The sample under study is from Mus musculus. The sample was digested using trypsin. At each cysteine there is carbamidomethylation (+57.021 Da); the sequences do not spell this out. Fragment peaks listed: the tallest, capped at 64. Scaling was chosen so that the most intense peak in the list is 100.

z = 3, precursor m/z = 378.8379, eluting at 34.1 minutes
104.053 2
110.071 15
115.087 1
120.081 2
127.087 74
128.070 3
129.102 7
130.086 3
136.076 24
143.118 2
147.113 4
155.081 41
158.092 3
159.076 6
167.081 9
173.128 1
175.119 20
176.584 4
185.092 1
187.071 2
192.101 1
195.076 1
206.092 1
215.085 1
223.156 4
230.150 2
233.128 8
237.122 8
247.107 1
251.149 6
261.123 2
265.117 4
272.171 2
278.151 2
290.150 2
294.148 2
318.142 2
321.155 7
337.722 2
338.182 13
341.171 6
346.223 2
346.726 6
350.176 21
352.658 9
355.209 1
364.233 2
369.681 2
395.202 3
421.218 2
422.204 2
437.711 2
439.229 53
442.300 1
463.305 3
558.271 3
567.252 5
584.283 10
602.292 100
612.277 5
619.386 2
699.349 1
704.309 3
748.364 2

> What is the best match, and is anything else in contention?
EMAVHNYDR
Probability: 95%

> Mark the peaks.
175.119 -> y1; 567.252 -> y4; 704.309 -> y5; 352.658 -> y5 2+; 437.711 -> y7 2+; 158.092 -> y1-NH3; 104.053 -> Imm-M; 110.071 -> Imm-H; 136.076 -> Imm-Y

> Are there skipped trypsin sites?
The peptide contains none.

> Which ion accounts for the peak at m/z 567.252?
mz=567.252; ion=y4; description=the last 4 residues (NYDR), charge 1+

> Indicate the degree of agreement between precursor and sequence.
The computed m/z is 378.8381; the error is therefore -0.5 ppm.

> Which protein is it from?
Microsomal triglyceride transfer protein large subunit (Mttp, O08601), residues 598 to 606.